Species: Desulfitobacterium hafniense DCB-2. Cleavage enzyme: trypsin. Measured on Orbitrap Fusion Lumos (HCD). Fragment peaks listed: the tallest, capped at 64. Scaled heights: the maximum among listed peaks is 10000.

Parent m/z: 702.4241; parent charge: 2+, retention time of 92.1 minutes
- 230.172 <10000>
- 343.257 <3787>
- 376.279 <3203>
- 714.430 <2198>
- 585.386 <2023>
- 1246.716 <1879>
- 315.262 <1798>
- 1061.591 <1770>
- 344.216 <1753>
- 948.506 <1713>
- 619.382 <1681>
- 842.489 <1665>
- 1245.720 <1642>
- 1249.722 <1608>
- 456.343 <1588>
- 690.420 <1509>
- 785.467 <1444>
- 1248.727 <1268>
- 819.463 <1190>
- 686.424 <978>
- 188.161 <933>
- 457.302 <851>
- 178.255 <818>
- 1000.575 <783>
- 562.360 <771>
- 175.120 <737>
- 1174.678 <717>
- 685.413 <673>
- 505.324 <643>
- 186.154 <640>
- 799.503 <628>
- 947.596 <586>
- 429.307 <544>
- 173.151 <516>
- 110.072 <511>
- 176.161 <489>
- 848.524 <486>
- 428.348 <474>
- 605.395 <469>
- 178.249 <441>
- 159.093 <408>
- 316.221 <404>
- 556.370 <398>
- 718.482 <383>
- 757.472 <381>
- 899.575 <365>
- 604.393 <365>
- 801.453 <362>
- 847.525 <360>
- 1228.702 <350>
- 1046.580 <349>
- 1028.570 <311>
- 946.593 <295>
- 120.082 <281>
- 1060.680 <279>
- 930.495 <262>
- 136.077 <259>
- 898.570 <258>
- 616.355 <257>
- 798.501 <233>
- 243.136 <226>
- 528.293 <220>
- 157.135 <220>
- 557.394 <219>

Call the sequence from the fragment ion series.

Precursor neutral mass is 1402.834 Da (m/z 702.4241, charge state 2+).

Reading from the C-terminal end, the y series starts at water plus a proton (19.018):
y1 376.279: +357.261 = K(+229.16)
y2 562.360: +186.081 = W
y3 619.382: +57.022 = G
y4 690.420: +71.038 = A
y5 819.463: +129.043 = E
y6 948.506: +129.043 = E
y7 1061.591: +113.085 = L/I
What remains between the final y ion and the whole peptide (MH+)? 342.25 = L/I with the terminal +229.16

From the N-terminus, the b series, with one proton (1.007) as its origin:
b1 343.257: +342.250 = L/I with the terminal +229.16
b2 456.343: +113.086 = L/I
b3 585.386: +129.043 = E
b4 714.430: +129.044 = E
b5 785.467: +71.037 = A
b6 842.489: +57.022 = G
b7 1028.570: +186.081 = W
Delta mass, final b ion to full peptide (MH+ minus water): 357.26 = K(+229.16)

With a calculated mass of 1402.823 Da, [TMT6plex]-LIEEAGWK[TMT6plex] is the matched peptide. Note that the steps do not separate L from I.

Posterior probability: 0.99
Fragment matches: 159.09 W immonium | 230.17 tag ion | 243.14 int IE | 315.26 a1 | 343.26 b1 | 376.28 y1 | 428.35 a2 | 456.34 b2 | 557.39 a3 | 562.36 y2 | 585.39 b3 | 619.38 y3 | 690.42 y4 | 714.43 b4 | 757.47 a5 | 785.47 b5 | 801.45 y5-H2O | 819.46 y5 | 842.49 b6 | 930.50 y6-H2O | 948.51 y6 | 1000.58 a7 | 1028.57 b7 | 1061.59 y7
Probable co-eluting peptide: [TMT6plex]-NIVEIVEK[TMT6plex], 2+, precursor 701.45. Ions: 457.30 b2 | 505.32 y2 | 556.37 b3 | 604.39 y3 | 685.41 b4 | 798.50 b5